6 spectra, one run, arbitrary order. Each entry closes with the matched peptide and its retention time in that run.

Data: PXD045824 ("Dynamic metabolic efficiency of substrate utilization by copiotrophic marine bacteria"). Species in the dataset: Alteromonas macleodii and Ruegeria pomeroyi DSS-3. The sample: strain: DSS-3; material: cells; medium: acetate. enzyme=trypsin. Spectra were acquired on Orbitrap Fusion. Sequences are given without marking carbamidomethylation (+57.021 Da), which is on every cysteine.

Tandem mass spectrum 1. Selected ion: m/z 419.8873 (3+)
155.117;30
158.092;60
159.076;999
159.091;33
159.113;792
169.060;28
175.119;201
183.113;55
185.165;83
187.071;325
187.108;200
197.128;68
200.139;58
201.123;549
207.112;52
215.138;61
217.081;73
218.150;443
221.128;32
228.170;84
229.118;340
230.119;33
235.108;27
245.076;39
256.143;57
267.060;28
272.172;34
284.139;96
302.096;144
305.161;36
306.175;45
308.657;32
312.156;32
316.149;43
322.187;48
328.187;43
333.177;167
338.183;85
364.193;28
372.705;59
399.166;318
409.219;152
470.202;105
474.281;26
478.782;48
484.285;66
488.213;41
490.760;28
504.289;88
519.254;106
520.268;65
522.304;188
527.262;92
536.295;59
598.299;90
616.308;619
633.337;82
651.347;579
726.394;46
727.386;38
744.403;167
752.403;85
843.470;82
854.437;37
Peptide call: DADLVKPWDAK (secure, 99%)
Interpreted peaks:
a2 159.076
y5 616.308
y2-17 201.123
y2 218.150
int. DL 229.118
b2 187.071
int. PWD 399.166
y6 744.403
y3 333.177
b3 302.096
y4 519.254
int. PWDA 470.202
int. PW 284.139
int. KPWD 527.262
y5-18 598.299
int. VK 228.170
y7 843.470
y9^2+ 536.295
y6^2+ 372.705
y2-18 200.139
int. PW-28 256.143
y8^2+ 478.782
y6-18 726.394
int. DLV 328.187
y3-17 316.149
int. DL M+1 230.119
imm. W 159.091
y5^2+ 308.657
b2-18 169.060
y6-17^2+ 364.193
Retention time: 70.5 min

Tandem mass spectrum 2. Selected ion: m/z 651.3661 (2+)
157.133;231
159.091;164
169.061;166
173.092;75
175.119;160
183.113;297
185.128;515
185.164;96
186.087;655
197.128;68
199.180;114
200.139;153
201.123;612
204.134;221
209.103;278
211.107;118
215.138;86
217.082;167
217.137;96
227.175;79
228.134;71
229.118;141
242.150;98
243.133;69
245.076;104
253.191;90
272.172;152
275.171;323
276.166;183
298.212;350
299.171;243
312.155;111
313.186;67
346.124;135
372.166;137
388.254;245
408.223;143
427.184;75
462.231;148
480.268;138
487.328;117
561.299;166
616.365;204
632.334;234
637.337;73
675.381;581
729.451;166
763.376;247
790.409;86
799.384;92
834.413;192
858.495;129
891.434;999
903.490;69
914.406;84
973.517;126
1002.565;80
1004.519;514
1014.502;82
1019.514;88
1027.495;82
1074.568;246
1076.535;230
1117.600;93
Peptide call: ALILGAMAVGETR (secure, 99%)
Interpreted peaks:
y9 891.434
b2 185.128
y10 1004.519
b3 298.212
y7 763.376
y6 632.334
a2 157.133
y8 834.413
y2 276.166
y5 561.299
y1 175.119
y4 462.231
int. LGA 242.150
y11 1117.600
int. AVG 228.134
Likely also present: EVTDELEVLAGK [z=2] - y2 204.134, b2 229.118, y3 275.171, y4 388.254, y6 616.365, y7 729.451, y8 858.495, y9 973.517, y10 1074.568
Retention time: 96.7 min

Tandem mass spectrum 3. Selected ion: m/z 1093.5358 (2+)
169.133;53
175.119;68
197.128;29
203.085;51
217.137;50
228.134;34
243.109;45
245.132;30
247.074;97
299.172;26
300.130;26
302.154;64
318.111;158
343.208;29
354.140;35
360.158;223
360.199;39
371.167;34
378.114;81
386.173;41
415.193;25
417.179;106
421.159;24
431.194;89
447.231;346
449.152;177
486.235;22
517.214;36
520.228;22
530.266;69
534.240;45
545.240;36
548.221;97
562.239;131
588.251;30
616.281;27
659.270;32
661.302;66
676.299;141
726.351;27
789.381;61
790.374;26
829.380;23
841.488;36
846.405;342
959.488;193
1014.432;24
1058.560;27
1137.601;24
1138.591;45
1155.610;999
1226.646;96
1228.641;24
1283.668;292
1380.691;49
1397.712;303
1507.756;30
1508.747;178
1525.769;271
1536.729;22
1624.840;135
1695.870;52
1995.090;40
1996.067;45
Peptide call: IMDMAVQNGAPVIGINDSGGAR (secure, 99%)
Interpreted peaks:
y12 1155.610
y5 447.231
y9 846.405
y14 1283.668
y16 1525.769
b3 360.158
y10 959.488
y16-17 1508.747
int. MDMA 449.152
int. DMA 318.111
y7 676.299
b5 562.239
int. DMAV 417.179
int. MD 247.074
y13 1226.646
int. MDM 378.114
y1 175.119
b6 661.302
int. MAV 302.154
y8 789.381
int. PV-28 169.133
y18 1695.870
int. MA 203.085
a2 217.137
a5 534.240
y12-17 1138.591
int. QN 243.109
y4 360.199
int. QNGA 371.167
int. VQ 228.134
y7-17 659.270
b2 245.132
y16-18 1507.756
int. PV 197.128
y11 1058.560
int. QNG 300.130
int. AVQ 299.172
y12-18 1137.601
b10-17 1014.432
y9-17 829.380
Retention time: 95.5 min

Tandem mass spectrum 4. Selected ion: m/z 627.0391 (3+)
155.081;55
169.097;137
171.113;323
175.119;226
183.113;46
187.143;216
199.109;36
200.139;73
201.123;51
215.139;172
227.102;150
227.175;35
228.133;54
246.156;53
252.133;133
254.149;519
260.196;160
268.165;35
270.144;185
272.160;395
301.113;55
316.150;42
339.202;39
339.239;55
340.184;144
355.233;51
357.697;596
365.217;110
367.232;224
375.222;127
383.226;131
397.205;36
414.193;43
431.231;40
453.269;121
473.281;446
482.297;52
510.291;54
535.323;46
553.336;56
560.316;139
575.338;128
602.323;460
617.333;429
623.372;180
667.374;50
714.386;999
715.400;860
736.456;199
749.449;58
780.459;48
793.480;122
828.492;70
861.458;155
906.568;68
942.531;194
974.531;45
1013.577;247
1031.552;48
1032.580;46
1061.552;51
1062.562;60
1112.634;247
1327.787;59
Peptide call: AVTIPATIVANILEGAVAR (secure, 99%)
Interpreted peaks:
y7 715.400
b3-18 254.149
y6 602.323
y5 473.281
b3 272.160
b2 171.113
y11 1112.634
y10 1013.577
y1 175.119
b4-18 367.232
int. TI-28 187.143
y9 942.531
int. PAT 270.144
int. TI 215.139
int. PA 169.097
int. PAT-18 252.133
int. TIPA 383.226
int. NI-28 200.139
y8 828.492
b8-18 749.449
b6 553.336
int. NI 228.133
y2 246.156
b5 482.297
int. VT 201.123
int. VT-18 183.113
b6-18 535.323
int. IL 227.175
Retention time: 146.0 min

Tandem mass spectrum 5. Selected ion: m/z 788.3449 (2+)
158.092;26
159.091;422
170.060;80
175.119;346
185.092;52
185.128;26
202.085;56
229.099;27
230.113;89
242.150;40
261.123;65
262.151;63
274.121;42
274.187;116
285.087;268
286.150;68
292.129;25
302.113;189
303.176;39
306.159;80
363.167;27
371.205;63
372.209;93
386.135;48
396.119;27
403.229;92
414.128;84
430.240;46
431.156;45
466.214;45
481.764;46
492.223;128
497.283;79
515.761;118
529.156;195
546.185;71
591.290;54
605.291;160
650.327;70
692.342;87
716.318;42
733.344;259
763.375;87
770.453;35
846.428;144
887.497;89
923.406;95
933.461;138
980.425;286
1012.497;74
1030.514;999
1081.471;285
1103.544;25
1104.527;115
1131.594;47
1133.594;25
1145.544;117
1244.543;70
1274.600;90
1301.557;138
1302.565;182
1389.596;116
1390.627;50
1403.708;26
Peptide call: WDEDPSIQSDEVR (probable, 90%)
Interpreted peaks:
y9 1030.514
imm. W 159.091
y1 175.119
y6 733.344
b2 302.113
y5 605.291
y7 846.428
y8 933.461
y9^2+ 515.761
y10 1145.544
y2 274.187
y12 1389.596
y3 403.229
y11 1274.600
y9-18 1012.497
b4 546.185
int. PS 185.092
b3 431.156
a2 274.121
y6-17 716.318
int. IQ 242.150
y1-17 158.092
Retention time: 70.1 min

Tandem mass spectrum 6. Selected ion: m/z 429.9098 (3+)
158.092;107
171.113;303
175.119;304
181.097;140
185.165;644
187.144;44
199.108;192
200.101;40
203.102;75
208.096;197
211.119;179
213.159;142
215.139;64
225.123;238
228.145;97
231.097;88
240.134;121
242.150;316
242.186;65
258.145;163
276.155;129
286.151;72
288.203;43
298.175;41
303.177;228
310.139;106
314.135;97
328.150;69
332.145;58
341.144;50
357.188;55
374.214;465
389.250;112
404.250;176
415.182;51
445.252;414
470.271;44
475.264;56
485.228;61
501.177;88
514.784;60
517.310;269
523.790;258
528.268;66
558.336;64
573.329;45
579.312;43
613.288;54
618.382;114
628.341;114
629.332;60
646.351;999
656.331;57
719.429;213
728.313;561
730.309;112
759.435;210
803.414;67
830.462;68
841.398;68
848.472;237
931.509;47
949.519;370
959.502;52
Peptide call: LQPTETTLKEK (secure, 99%)
Interpreted peaks:
y8 949.519
b2 242.150
y9^2+ 523.790
b2-17 225.123
y7 848.472
y6 719.429
y3 404.250
y2-18 258.145
y2 276.155
y5 618.382
int. PTE-18 310.139
int. TET-18 314.135
int. PTE 328.150
y7-18 830.462
y9-18^2+ 514.784
int. TET 332.145
y8^2+ 475.264
y8-18 931.509
Likely also present: VIEQTIR [z=2] - y1 175.119, b2 213.159, y2 288.203, y3 389.250, y4 517.310, y5 646.351, y6 759.435
Retention time: 41.9 min